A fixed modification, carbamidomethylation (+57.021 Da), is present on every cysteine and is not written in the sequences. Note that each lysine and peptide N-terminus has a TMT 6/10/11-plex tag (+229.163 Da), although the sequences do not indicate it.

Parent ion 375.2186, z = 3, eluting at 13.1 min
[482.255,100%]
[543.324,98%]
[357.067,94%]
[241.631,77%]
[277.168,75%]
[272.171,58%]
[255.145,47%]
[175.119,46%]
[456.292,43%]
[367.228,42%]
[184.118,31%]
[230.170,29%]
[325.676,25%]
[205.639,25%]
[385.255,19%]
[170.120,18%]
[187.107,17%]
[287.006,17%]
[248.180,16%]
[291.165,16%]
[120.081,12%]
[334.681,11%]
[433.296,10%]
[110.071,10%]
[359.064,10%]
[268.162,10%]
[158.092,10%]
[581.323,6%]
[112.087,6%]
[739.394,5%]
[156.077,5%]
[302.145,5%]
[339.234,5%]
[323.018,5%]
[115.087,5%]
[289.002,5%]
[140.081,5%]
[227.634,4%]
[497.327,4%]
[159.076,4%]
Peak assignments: 175.12 (y1), 272.17 (y2), 385.26 (y3), 456.29 (y4), 543.32 (y5), 367.23 (b1), 184.12 (b1++), 482.26 (b2), 241.63 (b2++), 581.32 (b3), 291.17 (b3++), 334.68 (b4++), 739.39 (b5), 158.09 (y1-NH3), 255.15 (y2-NH3), 325.68 (b4-H2O++), 339.23 (a1), 159.08 (int SA), 187.11 (int VS), 110.07 (H immonium), 112.09 (R-NH3 immonium), 230.17 (whole tag)
Putative IDs:
  HDVSAIPR, 99%
Calculated mass: 1122.6348 Da
Error: -0.8 ppm
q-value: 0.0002
Neutral mass: 1122.634 Da
Order taken from the database: none

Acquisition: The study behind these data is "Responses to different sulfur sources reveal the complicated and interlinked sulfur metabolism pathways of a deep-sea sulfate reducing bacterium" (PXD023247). The origin of the sample is Oceanidesulfovibrio marinus. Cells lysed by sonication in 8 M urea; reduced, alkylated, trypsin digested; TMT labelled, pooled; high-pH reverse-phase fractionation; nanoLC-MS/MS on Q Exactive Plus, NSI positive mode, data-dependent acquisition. Experimental condition: run type: fraction series; strain: CS1; material: cells. The proteins had been digested by trypsin. Spectra were acquired by HCD fragmentation; the instrument was Q Exactive Plus.